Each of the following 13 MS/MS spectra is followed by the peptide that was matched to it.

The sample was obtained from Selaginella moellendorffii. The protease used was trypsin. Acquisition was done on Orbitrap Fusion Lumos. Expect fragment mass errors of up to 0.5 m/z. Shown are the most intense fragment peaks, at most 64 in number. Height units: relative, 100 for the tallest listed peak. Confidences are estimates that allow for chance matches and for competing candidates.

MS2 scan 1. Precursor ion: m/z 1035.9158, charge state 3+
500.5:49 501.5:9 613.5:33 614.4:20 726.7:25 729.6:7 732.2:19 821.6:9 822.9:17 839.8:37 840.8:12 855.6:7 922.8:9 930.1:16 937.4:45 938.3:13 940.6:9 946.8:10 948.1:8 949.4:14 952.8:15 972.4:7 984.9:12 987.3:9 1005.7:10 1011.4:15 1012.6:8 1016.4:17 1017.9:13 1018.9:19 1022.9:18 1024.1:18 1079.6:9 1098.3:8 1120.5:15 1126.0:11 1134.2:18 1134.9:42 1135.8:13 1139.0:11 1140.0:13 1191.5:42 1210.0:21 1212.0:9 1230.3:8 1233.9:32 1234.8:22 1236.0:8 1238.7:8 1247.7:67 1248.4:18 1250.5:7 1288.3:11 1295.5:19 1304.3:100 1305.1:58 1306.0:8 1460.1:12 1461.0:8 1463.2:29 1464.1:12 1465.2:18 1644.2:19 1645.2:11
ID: VEEFKPYNILPLEAPGVADAIILLPEVR (0.90)
Elemental formula: C146H233N33O41 | Error: +3.0 ppm | Intensity explained: 43%
Assigned peaks:
| m/z | ion |
|---|---|
| 500.5 | y(4) |
| 613.5 | y(5) |
| 726.7 | y(6) |
| 839.8 | y(7) |
| 952.8 | y(8) |
| 1139.0 | y(10) |
| 1210.0 | y(11) |
| 1463.2 | y(14) |
| 732.2 | y(14)²⁺ |
| 937.4 | y(18)²⁺ |
| 1233.9 | b(10) |
| 1644.2 | b(14) |
| 822.9 | b(14)²⁺ |
| 949.4 | b(17)²⁺ |
| 1247.7 | b(23)²⁺ |
| 1238.7 | b(23)-H2O²⁺ |
| 984.9 | b(18)²⁺ or y(19)-H2O²⁺ |
| 501.5 | y(4) iso1 |
| 840.8 | y(7) iso1 |
| 1234.8 | b(10) iso1 |
| 1464.1 | y(14) iso1 |
| 1645.2 | b(14) iso1 |

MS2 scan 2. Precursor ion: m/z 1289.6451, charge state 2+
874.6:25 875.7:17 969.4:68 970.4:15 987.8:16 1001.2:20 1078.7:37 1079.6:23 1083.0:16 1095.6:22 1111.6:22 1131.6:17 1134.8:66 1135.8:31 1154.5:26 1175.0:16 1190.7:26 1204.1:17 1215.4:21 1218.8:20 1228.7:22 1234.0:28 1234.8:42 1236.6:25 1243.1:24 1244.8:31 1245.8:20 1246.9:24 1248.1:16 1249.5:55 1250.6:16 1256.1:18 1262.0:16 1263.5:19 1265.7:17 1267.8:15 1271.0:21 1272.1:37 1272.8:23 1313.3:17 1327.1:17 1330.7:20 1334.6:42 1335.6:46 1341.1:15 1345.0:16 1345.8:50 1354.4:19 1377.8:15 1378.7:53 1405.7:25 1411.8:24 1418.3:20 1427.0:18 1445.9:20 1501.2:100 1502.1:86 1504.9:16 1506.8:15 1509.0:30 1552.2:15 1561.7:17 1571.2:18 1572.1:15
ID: SLYSEANQNAPAVVFIDELDAVGR (0.90)
Elemental formula: C113H176N30O39 | Error: +1.8 ppm | Intensity explained: 28%
Assigned peaks:
| m/z | ion |
|---|---|
| 874.6 | y(8) |
| 987.8 | y(9) |
| 1134.8 | y(10) |
| 1501.2 | y(14) |
| 1078.7 | b(10) |
| 1345.8 | b(13) |
| 1228.7 | b(12)-H2O |
| 875.7 | y(8) iso1 |
| 1079.6 | b(10) iso1 |
| 1135.8 | y(10) iso1 |
| 1502.1 | y(14) iso1 |

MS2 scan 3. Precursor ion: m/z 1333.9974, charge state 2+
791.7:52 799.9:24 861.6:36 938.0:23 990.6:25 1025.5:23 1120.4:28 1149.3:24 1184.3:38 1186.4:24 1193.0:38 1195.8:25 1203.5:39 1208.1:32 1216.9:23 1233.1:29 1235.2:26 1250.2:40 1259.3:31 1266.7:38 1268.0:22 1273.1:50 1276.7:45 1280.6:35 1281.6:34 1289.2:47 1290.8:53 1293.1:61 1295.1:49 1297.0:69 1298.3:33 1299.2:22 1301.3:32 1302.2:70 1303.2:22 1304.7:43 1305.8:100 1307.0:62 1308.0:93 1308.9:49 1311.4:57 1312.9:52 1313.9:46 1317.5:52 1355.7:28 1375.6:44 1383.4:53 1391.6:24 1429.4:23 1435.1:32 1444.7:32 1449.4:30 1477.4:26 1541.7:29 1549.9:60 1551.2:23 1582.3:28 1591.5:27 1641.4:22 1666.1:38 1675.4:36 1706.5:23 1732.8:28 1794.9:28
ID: GDEGEEEQEDDEGEEEEEEVEAR (0.90)
Elemental formula: C102H151N27O57 | Error: +2.1 ppm | Intensity explained: 9%
Assigned peaks:
| m/z | ion |
|---|---|
| 861.6 | y(7) |
| 990.6 | y(8) |
| 1549.9 | y(13) |
| 1305.8 | y(11) or y(22)²⁺ |

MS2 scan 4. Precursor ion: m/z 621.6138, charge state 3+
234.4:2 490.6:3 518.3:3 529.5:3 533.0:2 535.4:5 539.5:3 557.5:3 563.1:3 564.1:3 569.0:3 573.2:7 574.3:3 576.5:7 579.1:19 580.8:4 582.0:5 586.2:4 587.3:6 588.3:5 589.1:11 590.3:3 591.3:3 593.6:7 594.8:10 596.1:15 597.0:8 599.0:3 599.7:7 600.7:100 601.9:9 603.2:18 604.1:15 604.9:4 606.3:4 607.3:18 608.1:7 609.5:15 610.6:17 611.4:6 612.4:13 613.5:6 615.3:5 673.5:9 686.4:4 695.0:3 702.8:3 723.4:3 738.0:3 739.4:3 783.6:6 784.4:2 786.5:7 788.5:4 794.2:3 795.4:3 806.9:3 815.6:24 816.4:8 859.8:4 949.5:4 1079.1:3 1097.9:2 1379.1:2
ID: TREGNDLYM(ox)EM(ox)KESK (0.90)
Elemental formula: C75H123N21O30S2 | Error: +0.5 ppm | Intensity explained: 12%
Assigned peaks:
| m/z | ion |
|---|---|
| 596.1 | y(9)²⁺ |
| 673.5 | b(6) |
| 786.5 | b(7) |
| 949.5 | b(8) |
| 815.6 | b(13)²⁺ |

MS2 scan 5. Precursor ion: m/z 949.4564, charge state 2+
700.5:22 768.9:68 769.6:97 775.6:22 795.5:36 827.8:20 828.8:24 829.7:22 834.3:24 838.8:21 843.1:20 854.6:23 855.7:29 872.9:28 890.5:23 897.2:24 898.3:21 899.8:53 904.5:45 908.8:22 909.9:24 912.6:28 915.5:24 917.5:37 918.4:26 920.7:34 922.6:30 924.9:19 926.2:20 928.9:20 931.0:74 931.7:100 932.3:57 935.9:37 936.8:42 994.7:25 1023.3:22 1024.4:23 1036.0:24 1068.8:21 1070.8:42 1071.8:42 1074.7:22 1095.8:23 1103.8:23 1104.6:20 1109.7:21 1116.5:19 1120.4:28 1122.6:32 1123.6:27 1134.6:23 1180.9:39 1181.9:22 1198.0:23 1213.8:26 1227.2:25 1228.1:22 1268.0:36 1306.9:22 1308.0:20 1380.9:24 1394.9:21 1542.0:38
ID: ADALM(ox)LSGESAM(ox)GQFPLK (0.90)
Elemental formula: C81H132N20O28S2 | Error: +1.1 ppm | Intensity explained: 13%
Assigned peaks:
| m/z | ion |
|---|---|
| 994.7 | y(9) |
| 1180.9 | y(11) |
| 1268.0 | y(12) |
| 1380.9 | y(13) |
| 775.6 | b(8) |
| 1394.9 | b(14) |
| 1542.0 | b(15) |
| 700.5 | b(7)-H2O |
| 1181.9 | y(11) iso1 |

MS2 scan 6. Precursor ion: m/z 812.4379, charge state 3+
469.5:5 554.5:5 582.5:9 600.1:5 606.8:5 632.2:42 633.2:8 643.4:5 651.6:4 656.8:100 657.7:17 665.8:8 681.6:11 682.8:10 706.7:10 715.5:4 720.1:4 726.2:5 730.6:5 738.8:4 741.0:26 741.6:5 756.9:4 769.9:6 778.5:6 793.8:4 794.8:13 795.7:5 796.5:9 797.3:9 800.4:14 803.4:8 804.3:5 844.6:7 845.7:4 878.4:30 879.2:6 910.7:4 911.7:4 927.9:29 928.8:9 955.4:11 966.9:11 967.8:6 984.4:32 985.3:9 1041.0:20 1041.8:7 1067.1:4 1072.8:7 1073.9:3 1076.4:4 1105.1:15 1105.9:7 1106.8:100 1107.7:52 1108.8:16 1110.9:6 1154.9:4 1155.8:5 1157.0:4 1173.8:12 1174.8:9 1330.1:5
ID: GAVGALLVYDITRPVTYENVER (0.99)
Elemental formula: C109H175N29O34 | Error: +2.6 ppm | Intensity explained: 63%
Assigned peaks:
| m/z | ion |
|---|---|
| 910.7 | y(7) |
| 1106.8 | y(9) |
| 632.2 | y(10)²⁺ |
| 796.5 | y(13)²⁺ |
| 878.4 | y(14)²⁺ |
| 927.9 | y(15)²⁺ |
| 984.4 | y(16)²⁺ |
| 1041.0 | y(17)²⁺ |
| 1076.4 | y(18)²⁺ |
| 1105.1 | y(19)²⁺ |
| 469.5 | b(6) |
| 582.5 | b(7) |
| 681.6 | b(8) |
| 844.6 | b(9) |
| 1072.8 | b(11) |
| 1173.8 | b(12) |
| 1330.1 | b(13) |
| 665.8 | b(13)²⁺ |
| 656.8 | y(16)³⁺ or b(13)-H2O²⁺ |
| 845.7 | b(9) iso1 |
| 1073.9 | b(11) iso1 |
| 1107.7 | y(9) iso1 |
| 1174.8 | b(12) iso1 |

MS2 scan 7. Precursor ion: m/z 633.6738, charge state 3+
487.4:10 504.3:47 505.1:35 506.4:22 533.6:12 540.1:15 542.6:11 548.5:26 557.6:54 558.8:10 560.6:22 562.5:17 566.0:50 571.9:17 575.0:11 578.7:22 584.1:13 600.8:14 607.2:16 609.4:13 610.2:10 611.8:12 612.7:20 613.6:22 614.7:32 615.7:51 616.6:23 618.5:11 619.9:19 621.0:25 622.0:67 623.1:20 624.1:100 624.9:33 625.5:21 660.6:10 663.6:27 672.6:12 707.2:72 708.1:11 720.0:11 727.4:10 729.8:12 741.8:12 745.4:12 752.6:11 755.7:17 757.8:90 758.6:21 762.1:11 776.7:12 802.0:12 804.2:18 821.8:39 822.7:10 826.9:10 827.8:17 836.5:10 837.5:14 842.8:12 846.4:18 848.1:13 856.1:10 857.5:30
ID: DAAQTSVLPLPHM(ox)YVIK (0.85)
Elemental formula: C86H139N21O25S | Error: +1.3 ppm | Intensity explained: 26%
Assigned peaks:
| m/z | ion |
|---|---|
| 557.6 | y(9)²⁺ |
| 663.6 | y(11)²⁺ |
| 707.2 | y(12)²⁺ |
| 757.8 | y(13)²⁺ |
| 821.8 | y(14)²⁺ |
| 615.7 | b(12)²⁺ |
| 504.3 | y(4)-H2O |

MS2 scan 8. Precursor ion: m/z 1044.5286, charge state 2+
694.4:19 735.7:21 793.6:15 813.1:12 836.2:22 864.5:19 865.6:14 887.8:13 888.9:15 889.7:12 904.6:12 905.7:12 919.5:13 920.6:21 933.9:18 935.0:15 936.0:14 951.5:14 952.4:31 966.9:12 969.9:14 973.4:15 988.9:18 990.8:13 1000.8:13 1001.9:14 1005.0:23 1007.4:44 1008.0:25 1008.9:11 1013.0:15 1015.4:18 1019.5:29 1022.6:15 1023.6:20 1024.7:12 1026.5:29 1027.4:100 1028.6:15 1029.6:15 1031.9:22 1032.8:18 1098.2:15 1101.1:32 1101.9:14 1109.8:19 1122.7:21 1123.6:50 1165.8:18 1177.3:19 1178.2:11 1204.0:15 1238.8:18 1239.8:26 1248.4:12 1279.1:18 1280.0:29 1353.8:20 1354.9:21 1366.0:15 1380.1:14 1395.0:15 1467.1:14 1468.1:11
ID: NAPILLLDEASSAVESESSR (0.90)
Elemental formula: C87H146N24O35 | Error: +2.1 ppm | Intensity explained: 17%
Assigned peaks:
| m/z | ion |
|---|---|
| 694.4 | y(6) |
| 793.6 | y(7) |
| 864.5 | y(8) |
| 951.5 | y(9) |
| 1109.8 | y(11) |
| 1238.8 | y(12) |
| 1353.8 | y(13) |
| 952.4 | y(18)²⁺ |
| 735.7 | b(7) |
| 865.6 | y(8) iso1 |
| 1354.9 | y(13) iso1 |

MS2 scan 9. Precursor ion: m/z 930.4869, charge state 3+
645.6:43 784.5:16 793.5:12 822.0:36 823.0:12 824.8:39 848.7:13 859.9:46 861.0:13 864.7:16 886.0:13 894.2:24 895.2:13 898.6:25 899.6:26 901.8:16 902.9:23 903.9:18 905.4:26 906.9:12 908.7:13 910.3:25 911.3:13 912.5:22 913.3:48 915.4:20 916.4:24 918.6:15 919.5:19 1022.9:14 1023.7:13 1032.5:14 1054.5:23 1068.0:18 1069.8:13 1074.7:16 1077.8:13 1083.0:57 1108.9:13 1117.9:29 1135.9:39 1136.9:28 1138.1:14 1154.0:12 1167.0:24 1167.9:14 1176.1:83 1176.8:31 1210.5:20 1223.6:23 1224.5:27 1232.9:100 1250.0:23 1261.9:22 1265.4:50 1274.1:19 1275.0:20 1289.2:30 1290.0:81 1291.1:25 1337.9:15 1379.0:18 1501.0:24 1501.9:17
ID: NVIIWGNHSSTQYPDVNHAVVITPK (0.90)
Elemental formula: C126H193N35O37 | Error: +3.3 ppm | Intensity explained: 12%
Assigned peaks:
| m/z | ion |
|---|---|
| 864.7 | y(8) |
| 1077.8 | y(10) |
| 645.6 | y(12)²⁺ |
| 822.0 | y(22)³⁺ |
| 859.9 | y(23)³⁺ |
| 1274.1 | b(23)²⁺ |
| 916.4 | b(8)-H2O |

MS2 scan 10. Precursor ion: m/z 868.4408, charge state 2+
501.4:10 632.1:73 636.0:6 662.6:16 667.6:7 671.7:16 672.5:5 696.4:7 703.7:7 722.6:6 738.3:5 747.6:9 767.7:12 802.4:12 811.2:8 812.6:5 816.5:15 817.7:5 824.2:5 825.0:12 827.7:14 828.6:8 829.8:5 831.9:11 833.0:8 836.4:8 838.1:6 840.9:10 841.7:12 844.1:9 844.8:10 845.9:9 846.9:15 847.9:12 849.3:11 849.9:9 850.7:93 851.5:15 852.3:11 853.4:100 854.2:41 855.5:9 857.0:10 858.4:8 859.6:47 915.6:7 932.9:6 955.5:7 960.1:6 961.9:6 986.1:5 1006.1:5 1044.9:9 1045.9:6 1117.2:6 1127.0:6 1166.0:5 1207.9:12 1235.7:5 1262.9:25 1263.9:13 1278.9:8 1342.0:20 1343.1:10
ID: EISQAYEVLSDPEKK (0.90)
Elemental formula: C76H122N18O28 | Error: -0.3 ppm | Intensity explained: 14%
Assigned peaks:
| m/z | ion |
|---|---|
| 501.4 | y(4) |
| 816.5 | y(7) |
| 915.6 | y(8) |
| 1044.9 | y(9) |
| 1207.9 | y(10) |
| 1278.9 | y(11) |
| 747.6 | y(13)²⁺ |
| 1235.7 | b(11) |
| 859.6 | parent-H2O²⁺ |
| 1045.9 | y(9) iso1 |

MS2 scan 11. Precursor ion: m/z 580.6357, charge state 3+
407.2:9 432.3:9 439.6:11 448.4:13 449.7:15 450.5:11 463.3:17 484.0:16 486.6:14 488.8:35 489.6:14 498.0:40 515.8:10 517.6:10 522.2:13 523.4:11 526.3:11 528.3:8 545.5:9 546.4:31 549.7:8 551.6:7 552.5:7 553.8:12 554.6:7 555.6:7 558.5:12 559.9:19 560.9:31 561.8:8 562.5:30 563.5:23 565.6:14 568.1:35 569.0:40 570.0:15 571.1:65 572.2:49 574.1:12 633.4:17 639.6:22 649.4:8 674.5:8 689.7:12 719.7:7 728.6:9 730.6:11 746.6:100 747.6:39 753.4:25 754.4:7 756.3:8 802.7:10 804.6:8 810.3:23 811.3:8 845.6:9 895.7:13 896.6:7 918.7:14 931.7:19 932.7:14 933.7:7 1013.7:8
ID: TQSHPENTVGILTTGGK (0.90)
Elemental formula: C73H122N22O27 | Error: +0.2 ppm | Intensity explained: 26%
Assigned peaks:
| m/z | ion |
|---|---|
| 463.3 | y(5) |
| 746.6 | y(8) |
| 845.6 | y(9) |
| 756.3 | y(15)²⁺ |
| 448.4 | b(8)²⁺ |
| 498.0 | b(9)²⁺ |
| 526.3 | b(10)²⁺ |
| 639.6 | b(12)²⁺ |
| 488.8 | b(9)-H2O²⁺ |
| 747.6 | y(8) iso1 |

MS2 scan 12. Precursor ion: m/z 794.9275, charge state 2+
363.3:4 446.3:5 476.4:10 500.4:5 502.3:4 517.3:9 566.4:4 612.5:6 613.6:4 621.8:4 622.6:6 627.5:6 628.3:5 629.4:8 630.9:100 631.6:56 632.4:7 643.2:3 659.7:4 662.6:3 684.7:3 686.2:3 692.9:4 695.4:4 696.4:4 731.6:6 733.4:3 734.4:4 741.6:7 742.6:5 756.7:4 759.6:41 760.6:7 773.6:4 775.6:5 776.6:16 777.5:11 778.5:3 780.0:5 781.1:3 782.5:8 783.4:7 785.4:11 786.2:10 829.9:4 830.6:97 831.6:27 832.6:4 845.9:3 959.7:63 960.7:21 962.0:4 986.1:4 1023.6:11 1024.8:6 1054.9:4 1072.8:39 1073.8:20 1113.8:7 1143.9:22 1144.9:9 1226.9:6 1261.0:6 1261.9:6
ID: FGLQALEPAWITSR (0.99)
Elemental formula: C74H113N19O20 | Error: -0.3 ppm | Intensity explained: 52%
Assigned peaks:
| m/z | ion |
|---|---|
| 363.3 | y(3) |
| 476.4 | y(4) |
| 662.6 | y(5) |
| 733.4 | y(6) |
| 830.6 | y(7) |
| 959.7 | y(8) |
| 1072.8 | y(9) |
| 1143.9 | y(10) |
| 446.3 | b(4) |
| 517.3 | b(5) |
| 759.6 | b(7) |
| 1113.8 | b(10) |
| 1226.9 | b(11) |
| 500.4 | b(5)-NH3 |
| 612.5 | b(6)-H2O |
| 741.6 | b(7)-H2O |
| 731.6 | a(7) |
| 760.6 | b(7) iso1 |
| 831.6 | y(7) iso1 |
| 960.7 | y(8) iso1 |
| 1073.8 | y(9) iso1 |
| 1144.9 | y(10) iso1 |

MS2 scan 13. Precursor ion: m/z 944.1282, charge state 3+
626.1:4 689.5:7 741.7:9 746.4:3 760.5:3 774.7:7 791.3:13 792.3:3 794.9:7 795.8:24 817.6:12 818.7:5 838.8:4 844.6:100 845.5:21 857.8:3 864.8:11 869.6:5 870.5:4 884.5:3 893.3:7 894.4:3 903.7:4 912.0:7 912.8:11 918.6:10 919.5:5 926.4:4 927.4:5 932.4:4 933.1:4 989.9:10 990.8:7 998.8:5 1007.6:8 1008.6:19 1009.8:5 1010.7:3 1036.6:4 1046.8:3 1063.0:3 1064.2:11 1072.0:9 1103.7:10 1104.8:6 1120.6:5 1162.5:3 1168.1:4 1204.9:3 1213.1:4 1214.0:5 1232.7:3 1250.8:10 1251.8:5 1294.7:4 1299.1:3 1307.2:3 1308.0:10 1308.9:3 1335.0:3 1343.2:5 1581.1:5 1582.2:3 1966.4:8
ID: SGVYGQIFRPDNFVFGQTGAGNNWAK (0.99)
Elemental formula: C129H184N36O37 | Error: +0.2 ppm | Intensity explained: 37%
Assigned peaks:
| m/z | ion |
|---|---|
| 689.5 | y(6) |
| 760.5 | y(7) |
| 817.6 | y(8) |
| 918.6 | y(9) |
| 1046.8 | y(10) |
| 1103.7 | y(11) |
| 1250.8 | y(12) |
| 626.1 | y(12)²⁺ |
| 989.9 | y(18)²⁺ |
| 1008.6 | b(9) |
| 741.7 | b(13)²⁺ |
| 1581.1 | b(14) |
| 791.3 | b(14)²⁺ |
| 864.8 | b(15)²⁺ |
| 893.3 | b(16)²⁺ |
| 1007.6 | b(18)²⁺ |
| 1072.0 | b(20)²⁺ |
| 1307.2 | b(24)²⁺ |
| 998.8 | b(18)-H2O²⁺ |
| 818.7 | y(8) iso1 |
| 919.5 | y(9) iso1 |
| 1009.8 | b(9) iso1 |
| 1104.8 | y(11) iso1 |
| 1251.8 | y(12) iso1 |
| 1582.2 | b(14) iso1 |